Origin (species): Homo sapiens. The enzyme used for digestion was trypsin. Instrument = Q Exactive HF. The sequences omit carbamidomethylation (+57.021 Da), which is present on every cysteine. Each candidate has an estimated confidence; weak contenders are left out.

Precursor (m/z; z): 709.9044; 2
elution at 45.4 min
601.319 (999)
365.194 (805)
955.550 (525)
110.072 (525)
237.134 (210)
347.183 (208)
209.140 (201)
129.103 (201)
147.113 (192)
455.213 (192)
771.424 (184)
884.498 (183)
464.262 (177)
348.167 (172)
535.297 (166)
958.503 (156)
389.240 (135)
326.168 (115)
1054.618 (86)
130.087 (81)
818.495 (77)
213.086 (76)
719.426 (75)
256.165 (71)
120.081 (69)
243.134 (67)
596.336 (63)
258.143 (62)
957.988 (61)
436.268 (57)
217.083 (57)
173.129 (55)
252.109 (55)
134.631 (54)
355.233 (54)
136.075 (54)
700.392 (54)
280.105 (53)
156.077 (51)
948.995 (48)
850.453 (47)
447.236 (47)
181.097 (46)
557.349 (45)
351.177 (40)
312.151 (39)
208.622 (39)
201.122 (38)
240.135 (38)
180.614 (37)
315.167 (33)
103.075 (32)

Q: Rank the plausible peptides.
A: LNHVAIAVPDLEK (very strong, 99%)

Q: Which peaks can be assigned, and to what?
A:
m/z 147.113: y1
m/z 389.240: y3
m/z 601.319: y5
m/z 700.392: y6
m/z 771.424: y7
m/z 884.498: y8
m/z 955.550: y9
m/z 1054.618: y10
m/z 596.336: y11++
m/z 365.194: b3
m/z 464.262: b4
m/z 535.297: b5
m/z 719.426: b7
m/z 818.495: b8
m/z 129.103: y1-H2O
m/z 130.087: y1-NH3
m/z 258.143: y2-H2O
m/z 347.183: b3-H2O
m/z 348.167: b3-NH3
m/z 447.236: b4-NH3
m/z 436.268: a4
m/z 209.140: int. HV-CO
m/z 213.086: int. PD
m/z 237.134: int. HV
m/z 243.134: int. LE
m/z 252.109: int. NH
m/z 256.165: int. AIA
m/z 351.177: int. NHV
m/z 355.233: int. VAIA
m/z 455.213: int. PDLE
m/z 110.072: imm. H

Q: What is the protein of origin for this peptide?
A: Methylmalonyl-CoA epimerase, mitochondrial (MCEE, Q96PE7), residues 48 to 60.

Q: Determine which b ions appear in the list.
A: b3, b4, b5, b7 and b8.

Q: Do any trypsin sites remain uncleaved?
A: No missed sites.

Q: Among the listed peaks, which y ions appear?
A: y1, y3, y5, y6, y7, y8, y9, y10 and y11.